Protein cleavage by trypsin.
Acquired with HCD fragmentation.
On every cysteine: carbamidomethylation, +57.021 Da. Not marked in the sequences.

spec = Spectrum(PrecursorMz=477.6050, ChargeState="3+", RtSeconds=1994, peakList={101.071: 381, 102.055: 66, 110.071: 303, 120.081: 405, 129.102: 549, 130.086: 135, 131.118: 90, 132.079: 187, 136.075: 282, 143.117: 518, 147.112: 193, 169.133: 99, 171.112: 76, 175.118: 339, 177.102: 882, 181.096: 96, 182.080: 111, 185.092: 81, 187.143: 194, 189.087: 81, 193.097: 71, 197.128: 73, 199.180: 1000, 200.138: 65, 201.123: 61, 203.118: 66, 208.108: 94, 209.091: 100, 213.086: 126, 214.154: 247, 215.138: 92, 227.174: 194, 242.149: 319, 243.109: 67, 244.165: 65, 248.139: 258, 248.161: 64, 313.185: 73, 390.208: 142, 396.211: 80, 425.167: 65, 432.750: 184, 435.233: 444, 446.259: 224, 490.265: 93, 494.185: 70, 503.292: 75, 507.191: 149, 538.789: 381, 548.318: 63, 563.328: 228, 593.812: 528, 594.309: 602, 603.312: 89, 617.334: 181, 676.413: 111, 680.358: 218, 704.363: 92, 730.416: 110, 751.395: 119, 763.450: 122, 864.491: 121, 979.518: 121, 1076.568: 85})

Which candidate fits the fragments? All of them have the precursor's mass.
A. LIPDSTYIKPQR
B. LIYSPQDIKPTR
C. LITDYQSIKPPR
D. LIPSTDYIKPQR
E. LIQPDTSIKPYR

Final answer: E, LIQPDTSIKPYR.

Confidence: 99%
Fragment annotation:
175.118 y1
435.233 y3
563.328 y4
676.413 y5
763.450 y6
864.491 y7
432.750 y7++
979.518 y8
490.265 y8++
1076.568 y9
538.789 y9++
227.174 b2
593.812 y10-H2O++
594.309 y10-NH3++
199.180 a2
101.071 imm(Q)
136.075 imm(Y)